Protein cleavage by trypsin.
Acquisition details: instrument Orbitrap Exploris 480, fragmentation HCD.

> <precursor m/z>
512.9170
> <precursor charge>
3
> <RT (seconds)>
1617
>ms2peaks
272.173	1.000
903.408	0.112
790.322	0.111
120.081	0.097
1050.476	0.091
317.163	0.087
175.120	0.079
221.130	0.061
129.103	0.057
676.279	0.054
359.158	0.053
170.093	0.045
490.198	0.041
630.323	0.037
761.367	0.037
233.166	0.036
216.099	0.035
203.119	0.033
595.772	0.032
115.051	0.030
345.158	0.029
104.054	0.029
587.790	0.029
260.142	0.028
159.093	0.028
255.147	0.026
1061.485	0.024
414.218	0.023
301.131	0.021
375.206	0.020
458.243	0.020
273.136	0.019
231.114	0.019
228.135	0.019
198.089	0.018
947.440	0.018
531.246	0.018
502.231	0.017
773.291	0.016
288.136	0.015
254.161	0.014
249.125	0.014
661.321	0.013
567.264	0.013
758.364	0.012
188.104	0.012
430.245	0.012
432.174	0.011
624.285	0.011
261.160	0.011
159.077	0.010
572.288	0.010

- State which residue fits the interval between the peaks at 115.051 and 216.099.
  The spacing of 101.048 matches threonine (T), whose residue mass is 101.048.

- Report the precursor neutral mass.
  1535.729 Da. Working: subtract the proton mass 1.00728 from the m/z, then multiply by 3.

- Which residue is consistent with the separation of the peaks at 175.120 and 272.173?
  The spacing comes out at 97.053. That corresponds to proline (P), residue mass 97.053.

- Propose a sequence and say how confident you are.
  #1 GGTFINWMKDDPR [0.99]

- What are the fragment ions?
  175.120 is y(1) | 272.173 is y(2) | 502.231 is y(4) | 630.323 is y(5) | 761.367 is y(6) | 947.440 is y(7) | 1061.485 is y(8) | 531.246 is y(8)^2 | 587.790 is y(9)^2 | 661.321 is y(10)^2 | 115.051 is b(2) | 216.099 is b(3) | 254.161 is y(2)-H2O | 255.147 is y(2)-NH3 | 198.089 is b(3)-H2O | 345.158 is b(4)-H2O | 458.243 is b(5)-H2O | 572.288 is b(6)-H2O | 758.364 is b(7)-H2O | 567.264 is b(10)-NH3^2 | 624.285 is b(11)-H2O^2 | 188.104 is a(3) | 159.077 is internal GT | 221.130 is internal TF-CO | 228.135 is internal IN | 231.114 is internal TF-H2O | 233.166 is internal FI-CO | 249.125 is internal TF | 260.142 is internal MK | 261.160 is internal FI | 273.136 is internal NW-CO | 301.131 is internal NW | 359.158 is internal KDD | 375.206 is internal FIN | 414.218 is internal INW | 432.174 is internal NWM | 490.198 is internal MKDD | 104.054 is immonium M | 120.081 is immonium F | 159.093 is immonium W

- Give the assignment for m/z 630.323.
  m/z 630.323 is y(5): the last 5 residues (KDDPR), charge 1+.

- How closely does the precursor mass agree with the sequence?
  The calculated m/z is 512.9136, so the error is +6.5 ppm.